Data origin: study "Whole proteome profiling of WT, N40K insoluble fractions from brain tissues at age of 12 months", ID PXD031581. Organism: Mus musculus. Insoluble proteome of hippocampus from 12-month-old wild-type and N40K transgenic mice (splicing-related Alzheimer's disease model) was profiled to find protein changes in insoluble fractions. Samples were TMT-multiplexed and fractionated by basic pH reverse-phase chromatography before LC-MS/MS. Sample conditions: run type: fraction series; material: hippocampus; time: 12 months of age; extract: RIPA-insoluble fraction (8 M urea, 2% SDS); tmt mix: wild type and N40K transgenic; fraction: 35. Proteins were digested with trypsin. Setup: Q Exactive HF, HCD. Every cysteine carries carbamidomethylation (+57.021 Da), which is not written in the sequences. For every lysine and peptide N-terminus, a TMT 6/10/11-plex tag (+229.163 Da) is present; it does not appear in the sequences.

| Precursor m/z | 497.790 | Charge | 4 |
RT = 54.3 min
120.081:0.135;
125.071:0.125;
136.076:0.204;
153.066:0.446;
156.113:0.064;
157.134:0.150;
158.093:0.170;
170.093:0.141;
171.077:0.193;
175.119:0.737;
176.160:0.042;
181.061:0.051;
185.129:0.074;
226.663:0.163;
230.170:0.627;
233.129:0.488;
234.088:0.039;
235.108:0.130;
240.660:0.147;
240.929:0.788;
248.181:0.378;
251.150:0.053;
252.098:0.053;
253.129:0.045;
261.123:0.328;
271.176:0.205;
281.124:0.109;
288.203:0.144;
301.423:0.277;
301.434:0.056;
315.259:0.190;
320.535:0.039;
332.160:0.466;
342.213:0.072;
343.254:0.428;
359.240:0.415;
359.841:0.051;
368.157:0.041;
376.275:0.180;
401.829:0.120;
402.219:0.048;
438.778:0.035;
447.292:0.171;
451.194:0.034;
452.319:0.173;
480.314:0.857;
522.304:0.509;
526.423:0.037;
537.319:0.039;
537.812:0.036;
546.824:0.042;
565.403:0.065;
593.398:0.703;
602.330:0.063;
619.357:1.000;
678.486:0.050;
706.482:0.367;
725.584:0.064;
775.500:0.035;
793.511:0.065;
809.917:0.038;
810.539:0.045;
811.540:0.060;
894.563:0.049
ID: IHLISM[Oxidation]QSTIPYALR
Assignment confidence: very likely, 90%
Elemental formula: C87[13C]4H151N22[15N]O24S; Monoisotopic mass: 1987.1128 Da; Backbone bonds with an ion: 10 of 14; Protein: Fibrinogen gamma chain (Fgg, Q8VCM7); Taxon: Mus musculus; Measured neutral mass: 1987.131 Da
Interpreted peaks: 175.119 (y1) | 288.203 (y2) | 359.240 (y3) | 522.304 (y4) | 619.357 (y5) | 343.254 (b1) | 480.314 (b2) | 240.660 (b2²⁺) | 593.398 (b3) | 706.482 (b4) | 793.511 (b5) | 158.093 (y1-NH3) | 271.176 (y2-NH3) | 342.213 (y3-NH3) | 602.330 (y5-NH3) | 775.500 (b5-H2O) | 315.259 (a1) | 452.319 (a2) | 565.403 (a3) | 678.486 (a4) | 157.134 (internal AL-CO) | 185.129 (internal AL) | 233.129 (internal PY-CO) | 235.108 (internal YA) | 251.150 (internal HL) | 261.123 (internal PY) | 332.160 (internal PYA) | 136.076 (Y immonium) | 230.170 (whole tag)